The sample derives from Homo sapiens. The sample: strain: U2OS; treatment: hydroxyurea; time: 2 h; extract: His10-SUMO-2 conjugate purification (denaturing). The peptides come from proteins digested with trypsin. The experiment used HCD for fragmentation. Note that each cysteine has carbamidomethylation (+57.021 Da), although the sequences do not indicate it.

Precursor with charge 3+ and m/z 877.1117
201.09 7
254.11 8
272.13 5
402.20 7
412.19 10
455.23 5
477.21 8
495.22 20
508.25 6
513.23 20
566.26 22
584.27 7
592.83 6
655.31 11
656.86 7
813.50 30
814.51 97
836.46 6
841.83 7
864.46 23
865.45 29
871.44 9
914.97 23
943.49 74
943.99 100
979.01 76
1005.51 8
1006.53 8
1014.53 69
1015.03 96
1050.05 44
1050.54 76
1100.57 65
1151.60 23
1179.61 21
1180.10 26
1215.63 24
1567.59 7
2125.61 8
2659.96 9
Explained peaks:
mz,ion
656.86,y10 2+
864.46,y15 2+
914.97,y16 2+ +T
943.49,y17 2+ +G
979.01,y18 2+ +A
1014.53,y19 2+ +A
1050.05,y20 2+ +A
1100.57,y21 2+ +T
1179.61,y23 2+ +GT
201.09,b2 +EA
272.13,b3 +A
1005.51,y19-H2O 2+
254.11,b3-H2O
513.23,b6-H2O
584.27,b7-H2O
655.31,b8-H2O
871.44,precursor-NH3 3+
943.99,y17 2+ M+1
1015.03,y19 2+ M+1
1050.54,y20 2+ M+1
Peptide: EAAGTTAAAGTGGATEQPPRHREHKK
Conf.: 0.90
Other candidates: -
Monoisotopic mass: 2628.3117 Da | Cleavages seen: 10 of 25 | Protein match: U4/U6.U5 tri-snRNP-associated protein 1 (SART1, O43290) | Position in protein: 12-37 | Residues whose order the peaks leave open: E1-A2, G4-T5, G12-E16, Q17-K26